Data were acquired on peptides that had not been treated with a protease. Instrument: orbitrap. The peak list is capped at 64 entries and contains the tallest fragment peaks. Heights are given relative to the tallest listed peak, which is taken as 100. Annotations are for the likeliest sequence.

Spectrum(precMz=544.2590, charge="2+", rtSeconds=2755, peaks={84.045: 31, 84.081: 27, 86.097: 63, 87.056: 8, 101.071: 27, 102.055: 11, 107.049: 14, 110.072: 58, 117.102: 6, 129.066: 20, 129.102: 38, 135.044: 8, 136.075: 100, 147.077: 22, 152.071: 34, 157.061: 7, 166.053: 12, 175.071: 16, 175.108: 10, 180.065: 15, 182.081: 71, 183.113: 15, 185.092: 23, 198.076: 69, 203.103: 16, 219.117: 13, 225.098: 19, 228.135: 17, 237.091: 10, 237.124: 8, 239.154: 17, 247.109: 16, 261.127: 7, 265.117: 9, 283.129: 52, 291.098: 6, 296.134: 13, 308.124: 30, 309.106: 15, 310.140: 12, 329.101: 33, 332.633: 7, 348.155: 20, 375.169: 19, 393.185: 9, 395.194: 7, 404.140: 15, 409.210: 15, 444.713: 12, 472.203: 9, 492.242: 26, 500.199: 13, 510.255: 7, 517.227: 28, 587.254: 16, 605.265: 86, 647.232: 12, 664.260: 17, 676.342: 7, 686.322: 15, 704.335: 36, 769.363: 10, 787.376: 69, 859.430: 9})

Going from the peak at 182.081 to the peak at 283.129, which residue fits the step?
Here the gap is 101.048, a match for threonine (T) with its residue mass of 101.048.

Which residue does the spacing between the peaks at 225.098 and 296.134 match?
A residue mass of 71.037, that of alanine (A), matches the observed gap of 71.036.

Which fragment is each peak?
182.08 [y_1 +Y], 283.13 [y_2 +T], 225.10 [b_2 +HS], 296.13 [b_3 +A], 393.19 [b_4 +P], 605.27 [b_6 +PD], 704.34 [b_7 +V], 265.12 [y_2-18], 587.25 [b_6-18], 686.32 [b_7-18], 787.38 [b_8-18], 444.71 [b_9-18^2+], 676.34 [a_7], 310.14 [internal PPD], 409.21 [internal PPDV], 510.26 [internal PPDVT], 110.07 [immonium H], 136.08 [immonium Y]

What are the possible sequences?
HSAPPDVTTY (99%)